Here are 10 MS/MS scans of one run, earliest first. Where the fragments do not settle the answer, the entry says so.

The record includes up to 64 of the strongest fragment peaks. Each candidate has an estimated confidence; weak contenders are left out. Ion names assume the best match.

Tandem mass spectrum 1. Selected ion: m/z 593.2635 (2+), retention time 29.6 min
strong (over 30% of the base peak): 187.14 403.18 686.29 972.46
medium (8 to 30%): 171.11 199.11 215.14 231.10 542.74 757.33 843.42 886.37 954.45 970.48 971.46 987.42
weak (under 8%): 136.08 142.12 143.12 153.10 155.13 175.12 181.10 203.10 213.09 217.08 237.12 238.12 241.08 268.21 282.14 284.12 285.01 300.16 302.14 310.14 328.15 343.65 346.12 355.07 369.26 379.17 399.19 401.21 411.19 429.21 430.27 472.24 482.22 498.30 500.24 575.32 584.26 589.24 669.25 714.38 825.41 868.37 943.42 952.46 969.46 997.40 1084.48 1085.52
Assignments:
175.12: y1+ +R
403.18: y2+ +C[+125.0477]
589.24: y4+ +AD
686.29: y5+ +P
343.65: y5++
757.33: y6+ +A
379.17: y6++
886.37: y7+ +E
987.42: y8+ +T
1084.48: y9+ +P
542.74: y9++
199.11: b2+ +TP
300.16: b3+ +T
500.24: b5+ +EA
868.37: y7-H2O+
181.10: b2-H2O+
282.14: b3-H2O+
411.19: b4-H2O+
482.22: b5-H2O+
171.11: a2+
584.26: precursor-H2O++
203.10: internal TE-CO
213.09: internal TE-H2O
231.10: internal TE
284.12: internal PAD
302.14: internal TEA
310.14: internal PTE-H2O
328.15: internal PTE
399.19: internal PTEA
Putative IDs: {"TPTEAPADC[+125.0477]R": "90%"}

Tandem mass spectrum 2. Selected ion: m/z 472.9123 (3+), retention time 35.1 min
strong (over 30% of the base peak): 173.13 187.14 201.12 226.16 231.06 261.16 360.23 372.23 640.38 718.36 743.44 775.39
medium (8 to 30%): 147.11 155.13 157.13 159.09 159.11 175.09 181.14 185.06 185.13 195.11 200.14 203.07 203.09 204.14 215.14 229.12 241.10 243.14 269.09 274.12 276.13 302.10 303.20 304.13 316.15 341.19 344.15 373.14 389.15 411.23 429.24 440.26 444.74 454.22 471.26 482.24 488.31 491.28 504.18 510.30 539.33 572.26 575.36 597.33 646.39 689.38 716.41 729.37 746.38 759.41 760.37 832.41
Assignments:
261.16: y1+ +K[GG]
575.36: y4+ +KVS
646.39: y5+ +A
743.44: y6+ +P
372.23: y6++
231.06: b2+ +DD
302.10: b3+ +A
504.18: b5+ +MA
203.07: a2+
274.12: internal AMA
389.15: internal DAMA
Putative IDs: {"DDAMAAVPAKVSK[GG]": "80%", "DDAMAAVPAK[GG]VSK": "20%"}

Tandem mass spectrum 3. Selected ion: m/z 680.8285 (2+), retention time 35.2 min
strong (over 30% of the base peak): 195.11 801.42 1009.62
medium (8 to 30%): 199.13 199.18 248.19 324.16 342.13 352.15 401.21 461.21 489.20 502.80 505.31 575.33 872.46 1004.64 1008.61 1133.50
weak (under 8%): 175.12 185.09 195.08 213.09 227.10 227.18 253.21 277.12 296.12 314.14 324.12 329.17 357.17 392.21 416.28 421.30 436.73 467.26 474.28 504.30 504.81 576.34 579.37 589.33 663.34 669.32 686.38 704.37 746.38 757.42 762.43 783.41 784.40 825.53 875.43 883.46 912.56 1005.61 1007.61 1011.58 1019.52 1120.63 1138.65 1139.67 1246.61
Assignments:
175.12: y1+ +R
474.28: y3+ +GK[GG]
575.33: y4+ +T
704.37: y5+ +E
801.42: y6+ +P
401.21: y6++
872.46: y7+ +A
436.73: y7++
1019.52: y8+ +F
213.09: b2+ +[Gln->pyro-Glu]-QT
342.13: b3+ +E
489.20: b4+ +F
783.41: y6-H2O+
784.40: y6-NH3+
392.21: y6-H2O++
195.08: b2-H2O+
324.12: b3-H2O+
185.09: a2+
314.14: a3+
461.21: a4+
Putative IDs: {"[Gln->pyro-Glu]-QTEFAPETGK[GG]R": "99%"}
Chemical formula: C58H89N17O21
Theoretical neutral mass: 1359.6419 Da
Precursor mass error: +0.4 ppm
Order taken from the database: Q1-T2, G9-K10

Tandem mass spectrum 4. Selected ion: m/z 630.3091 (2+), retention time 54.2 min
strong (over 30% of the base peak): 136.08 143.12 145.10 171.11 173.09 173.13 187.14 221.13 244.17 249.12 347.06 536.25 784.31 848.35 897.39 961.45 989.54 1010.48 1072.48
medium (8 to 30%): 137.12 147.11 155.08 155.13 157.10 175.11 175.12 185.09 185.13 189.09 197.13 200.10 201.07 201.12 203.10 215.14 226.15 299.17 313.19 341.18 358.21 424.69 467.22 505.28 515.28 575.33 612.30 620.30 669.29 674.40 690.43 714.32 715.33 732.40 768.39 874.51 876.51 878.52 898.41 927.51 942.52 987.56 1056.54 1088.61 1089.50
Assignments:
147.11: y1+ +K
244.17: y2+ +P
358.21: y3+ +N
505.28: y4+ +F
620.30: y5+ +D
848.35: y6+ +C[+125.0477]
424.69: y6++
961.45: y7+ +L
1089.50: y8+ +Q
171.11: b2+ +VA
299.17: b3+ +Q
226.15: y2-H2O+
341.18: y3-NH3+
1072.48: y8-NH3+
536.25: y8-H2O++
143.12: a2+
313.19: internal AQL
Putative IDs: {"VAQLC[+125.0477]DFNPK": "90%"}

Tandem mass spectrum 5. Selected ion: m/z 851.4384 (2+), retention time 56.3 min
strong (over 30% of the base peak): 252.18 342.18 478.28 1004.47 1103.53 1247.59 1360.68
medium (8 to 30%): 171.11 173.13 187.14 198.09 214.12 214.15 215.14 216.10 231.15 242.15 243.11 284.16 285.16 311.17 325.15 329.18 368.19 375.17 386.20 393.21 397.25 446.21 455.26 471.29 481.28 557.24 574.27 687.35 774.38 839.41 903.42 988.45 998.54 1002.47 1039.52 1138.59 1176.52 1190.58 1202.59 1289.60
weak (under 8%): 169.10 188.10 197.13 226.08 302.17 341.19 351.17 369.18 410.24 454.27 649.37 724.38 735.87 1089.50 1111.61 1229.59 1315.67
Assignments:
375.17: y2+ +C[+125.0477]K
446.21: y3+ +A
574.27: y4+ +Q
687.35: y5+ +L
774.38: y6+ +S
903.42: y7+ +E
1004.47: y8+ +T
1190.58: y10+ +SV
1247.59: y11+ +G
1360.68: y12+ +I
214.12: b2+ +VN
342.18: b3+ +Q
455.26: b4+ +I
557.24: y4-NH3+
1229.59: y11-H2O+
735.87: y13-H2O++
325.15: b3-NH3+
171.11: internal IG
214.15: internal QI-CO
242.15: internal QI
243.11: internal NQ
311.17: internal SLQ-H2O
329.18: internal SLQ
386.20: internal QIGS
Putative IDs: {"VNQIGSVTESLQAC[+125.0477]K": "80%", "VNQIGSVTESIQAC[+125.0477]K": "10%"}

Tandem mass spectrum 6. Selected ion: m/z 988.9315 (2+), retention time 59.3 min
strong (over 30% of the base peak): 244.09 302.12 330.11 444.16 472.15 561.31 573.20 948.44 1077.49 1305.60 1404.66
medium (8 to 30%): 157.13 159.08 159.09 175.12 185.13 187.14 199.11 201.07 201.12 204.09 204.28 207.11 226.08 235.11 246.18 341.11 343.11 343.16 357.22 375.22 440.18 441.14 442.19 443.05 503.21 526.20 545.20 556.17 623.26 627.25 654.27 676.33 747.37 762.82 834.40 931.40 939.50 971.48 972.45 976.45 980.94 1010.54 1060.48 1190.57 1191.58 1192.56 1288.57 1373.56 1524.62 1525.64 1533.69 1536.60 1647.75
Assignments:
246.18: y2+ +VK
375.22: y3+ +E
561.31: y4+ +W
676.33: y5+ +D
747.37: y6+ +A
834.40: y7+ +S
948.44: y8+ +N
1077.49: y9+ +E
1190.57: y10+ +L
1305.60: y11+ +D
1404.66: y12+ +V
1533.69: y13+ +E
1647.75: y14+ +N
330.11: b2+ +TC[+125.0477]
444.16: b3+ +N
573.20: b4+ +E
357.22: y3-H2O+
931.40: y8-NH3+
1288.57: y11-NH3+
556.17: b4-NH3+
302.12: a2+
545.20: a4+
159.08: internal SA
226.08: internal NE-H2O
244.09: internal NE
343.16: internal NEV
472.15: internal C[+125.0477]NE
159.09: Imm-W
1191.58: y10+ iso1
Putative IDs: {"TC[+125.0477]NEVDLENSADWEVK": "90%"}

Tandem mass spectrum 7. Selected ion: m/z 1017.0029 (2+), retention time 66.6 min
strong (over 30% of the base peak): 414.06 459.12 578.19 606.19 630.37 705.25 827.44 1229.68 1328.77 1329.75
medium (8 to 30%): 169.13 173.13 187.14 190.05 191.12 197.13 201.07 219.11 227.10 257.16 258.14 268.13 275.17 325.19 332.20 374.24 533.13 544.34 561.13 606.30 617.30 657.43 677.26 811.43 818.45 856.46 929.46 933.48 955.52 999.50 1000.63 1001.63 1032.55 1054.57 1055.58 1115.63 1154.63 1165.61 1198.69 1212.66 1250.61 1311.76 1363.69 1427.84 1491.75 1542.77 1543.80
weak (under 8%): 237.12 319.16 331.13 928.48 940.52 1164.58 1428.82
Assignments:
275.17: y2+ +QK
374.24: y3+ +V
544.34: y5+ +GL
657.43: y6+ +L
1000.63: y8+ +TK[+114.0429]
1115.63: y9+ +D
1229.68: y10+ +N
1328.77: y11+ +V
1427.84: y12+ +V
459.12: b3+ +C[+125.0477]DD
606.19: b4+ +F
705.25: b5+ +V
257.16: y2-H2O+
258.14: y2-NH3+
1212.66: y10-NH3+
201.07: a1+
578.19: a4+
677.26: a5+
331.13: internal NDT
1001.63: y8+ iso1
Putative IDs: {"C[+125.0477]DDFVVNDTK[+114.0429]LGLVQK": "90%"}
Probable co-eluting peptide: AFLASPEYVNLPINGNGKQ, charge 2, m/z 1016.53; its peaks: b2+ 219.11, b3+ 332.20, y6+ 617.30, y8+ 827.44, y9+ 940.52, y10+ 1054.57

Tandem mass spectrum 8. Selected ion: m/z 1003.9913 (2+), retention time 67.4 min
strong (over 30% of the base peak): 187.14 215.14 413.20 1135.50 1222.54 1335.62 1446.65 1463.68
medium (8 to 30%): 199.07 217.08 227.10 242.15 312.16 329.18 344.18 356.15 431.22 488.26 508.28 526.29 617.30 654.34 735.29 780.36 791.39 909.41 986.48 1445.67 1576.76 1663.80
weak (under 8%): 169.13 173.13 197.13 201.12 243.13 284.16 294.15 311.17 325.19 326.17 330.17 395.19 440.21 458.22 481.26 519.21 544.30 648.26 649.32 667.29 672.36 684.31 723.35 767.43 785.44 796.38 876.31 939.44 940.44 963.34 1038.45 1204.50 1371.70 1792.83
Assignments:
488.26: y3+ +C[+125.0477]LK
617.30: y4+ +E
780.36: y5+ +Y
909.41: y6+ +E
1038.45: y7+ +E
1135.50: y8+ +P
1222.54: y9+ +S
1335.62: y10+ +L
1463.68: y11+ +Q
1576.76: y12+ +I
1663.80: y13+ +S
1792.83: y14+ +E
215.14: b2+ +TI
344.18: b3+ +E
431.22: b4+ +S
544.30: b5+ +I
672.36: b6+ +Q
785.44: b7+ +L
1204.50: y9-H2O+
1445.67: y11-H2O+
1446.65: y11-NH3+
723.35: y11-H2O++
197.13: b2-H2O+
326.17: b3-H2O+
413.20: b4-H2O+
526.29: b5-H2O+
654.34: b6-H2O+
767.43: b7-H2O+
187.14: a2+
173.13: internal SI-CO
199.07: internal ES-H2O
201.12: internal SI
217.08: internal ES
227.10: internal PE
242.15: internal IQ
243.13: internal IE
311.17: internal SIQ-H2O
329.18: internal SIQ
356.15: internal PEE
458.22: internal ESIQ
648.26: internal PEEYE
876.31: internal PEEYEC[+125.0477]
Putative IDs: {"TIESIQLSPEEYEC[+125.0477]LK": "90%"}

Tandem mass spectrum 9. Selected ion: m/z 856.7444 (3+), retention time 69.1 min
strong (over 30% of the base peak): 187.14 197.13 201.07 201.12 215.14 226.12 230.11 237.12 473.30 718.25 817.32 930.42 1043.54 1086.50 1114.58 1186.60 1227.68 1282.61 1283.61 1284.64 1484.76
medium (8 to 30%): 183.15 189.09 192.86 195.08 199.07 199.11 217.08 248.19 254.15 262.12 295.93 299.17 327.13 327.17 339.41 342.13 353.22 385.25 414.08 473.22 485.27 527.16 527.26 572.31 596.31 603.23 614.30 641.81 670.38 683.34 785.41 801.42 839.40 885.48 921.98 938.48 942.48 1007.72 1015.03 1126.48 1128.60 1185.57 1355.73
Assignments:
603.23: y3+ +C[+125.0477]C[+125.0477]K
718.25: y4+ +D
817.32: y5+ +V
930.42: y6+ +L
1086.50: y8+ +GV
1185.57: y9+ +V
1282.61: y10+ +P
641.81: y10++
485.27: b3+ +ELK[+114.0429]
614.30: b4+ +E
942.48: b7+ +SLQ
596.31: b4-H2O+
683.34: b5-H2O+
215.14: a2+
254.15: internal PVG
353.22: internal PVGV
1283.61: y10+ iso1
Putative IDs: {"ELK[+114.0429]ESLQDTQPVGVLVDC[+125.0477]C[+125.0477]K": "90%"}

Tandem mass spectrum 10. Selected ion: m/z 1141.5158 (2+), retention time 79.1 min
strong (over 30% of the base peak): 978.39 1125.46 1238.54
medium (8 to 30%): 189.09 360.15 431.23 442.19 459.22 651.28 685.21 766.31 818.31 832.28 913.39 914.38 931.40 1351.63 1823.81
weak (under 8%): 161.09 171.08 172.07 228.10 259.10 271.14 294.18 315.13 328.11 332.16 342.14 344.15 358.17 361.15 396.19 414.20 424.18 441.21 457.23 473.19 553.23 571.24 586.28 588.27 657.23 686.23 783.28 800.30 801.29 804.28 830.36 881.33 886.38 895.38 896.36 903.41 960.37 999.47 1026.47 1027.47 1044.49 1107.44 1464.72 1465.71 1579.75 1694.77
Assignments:
294.18: y2+ +FK
651.28: y4+ +C[+125.0477]E
766.31: y5+ +D
881.33: y6+ +D
978.39: y7+ +P
1125.46: y8+ +F
1238.54: y9+ +I
1351.63: y10+ +I
1464.72: y11+ +L
1579.75: y12+ +D
1694.77: y13+ +D
1823.81: y14+ +E
189.09: b2+ +TS
360.15: b4+ +GN
459.22: b5+ +V
588.27: b6+ +E
818.31: b8+ +DD
931.40: b9+ +L
1044.49: b10+ +I
960.37: y7-H2O+
1107.44: y8-H2O+
903.41: y14-H2O++
171.08: b2-H2O+
228.10: b3-H2O+
342.14: b4-H2O+
441.21: b5-H2O+
442.19: b5-NH3+
571.24: b6-NH3+
800.30: b8-H2O+
801.29: b8-NH3+
913.39: b9-H2O+
914.38: b9-NH3+
1026.47: b10-H2O+
1027.47: b10-NH3+
161.09: a2+
332.16: a4+
431.23: a5+
172.07: internal GN
259.10: internal SGN
271.14: internal GNV
328.11: internal PDD
344.15: internal VED
358.17: internal SGNV
457.23: internal DDLI
473.19: internal EDDL
832.28: internal PDDC[+125.0477]EF
Putative IDs: {"TSGNVEDDLIIFPDDC[+125.0477]EFK": "90%"}

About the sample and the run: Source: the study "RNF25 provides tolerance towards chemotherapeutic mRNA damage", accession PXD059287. Species sampled: Homo sapiens. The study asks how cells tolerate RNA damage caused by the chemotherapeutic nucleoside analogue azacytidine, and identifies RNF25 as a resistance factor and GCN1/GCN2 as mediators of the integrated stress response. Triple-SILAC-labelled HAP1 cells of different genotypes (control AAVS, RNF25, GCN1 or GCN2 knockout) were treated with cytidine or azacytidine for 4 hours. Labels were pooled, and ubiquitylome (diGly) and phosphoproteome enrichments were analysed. Sample details: strain: HAP1; material: cells; dose: 5 µM; time: 4 hours; extract: diGly (ubiquitin remnant) peptide enrichment. Digestion protease: trypsin. MS instrument: Q Exactive Plus | fragmentation: HCD.